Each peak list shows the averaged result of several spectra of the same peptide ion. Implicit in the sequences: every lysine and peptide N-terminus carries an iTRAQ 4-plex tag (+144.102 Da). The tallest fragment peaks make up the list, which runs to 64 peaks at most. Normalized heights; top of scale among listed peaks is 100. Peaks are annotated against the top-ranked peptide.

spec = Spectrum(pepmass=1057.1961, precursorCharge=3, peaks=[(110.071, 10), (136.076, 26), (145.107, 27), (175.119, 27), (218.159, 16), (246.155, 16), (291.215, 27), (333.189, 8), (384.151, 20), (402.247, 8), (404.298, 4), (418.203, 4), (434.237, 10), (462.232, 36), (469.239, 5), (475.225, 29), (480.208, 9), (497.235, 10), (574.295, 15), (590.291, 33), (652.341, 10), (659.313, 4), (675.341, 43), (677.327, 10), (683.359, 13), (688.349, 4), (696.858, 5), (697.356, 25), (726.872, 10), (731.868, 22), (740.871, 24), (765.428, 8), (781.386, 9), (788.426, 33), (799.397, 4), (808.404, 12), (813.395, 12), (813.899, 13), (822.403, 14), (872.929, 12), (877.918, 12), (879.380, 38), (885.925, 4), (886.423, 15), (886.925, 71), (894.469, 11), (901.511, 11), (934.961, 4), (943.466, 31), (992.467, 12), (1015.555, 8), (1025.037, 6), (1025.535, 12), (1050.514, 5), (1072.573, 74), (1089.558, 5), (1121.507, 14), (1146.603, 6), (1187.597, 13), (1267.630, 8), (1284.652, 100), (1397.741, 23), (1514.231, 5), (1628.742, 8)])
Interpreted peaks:
136.076 imm. Y
145.107 tag ion
175.119 y1
218.159 a1
246.155 b1
333.189 b2
384.151 PDGN internal
402.247 EK internal
418.203 y3
434.237 a3
462.232 b3
475.225 y4
497.235 PDGNI internal
574.295 y5
590.291 b4
652.341 EKSY internal
659.313 b5-H2O
675.341 y6
677.327 b5
688.349 b10-H2O++
697.356 b10++
731.868 b11-H2O++
740.871 b11++
788.426 y7
813.395 b12-H2O++
813.899 b12-NH3++
822.403 b12++
877.918 b13-H2O++
879.380 b7
886.925 b13++
901.511 y8
934.961 b14-NH3++
943.466 b14++
992.467 b8
1015.555 y9
1025.037 y17++
1025.535 y17++ M+1
1072.573 y10
1089.558 y18++
1121.507 b9
1187.597 y11
1267.630 y12-NH3
1284.652 y12
1397.741 y13
Matches:
1. TSEQSSDIEKSYELPDGNIITVGNER, 0.99
Calculated mass: 3168.5666 Da | Explained intensity: 84% | Residues whose order the peaks leave open: S6-D7, N24-E25

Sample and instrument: Source organism: Plasmodium falciparum. Precursors were fragmented using HCD.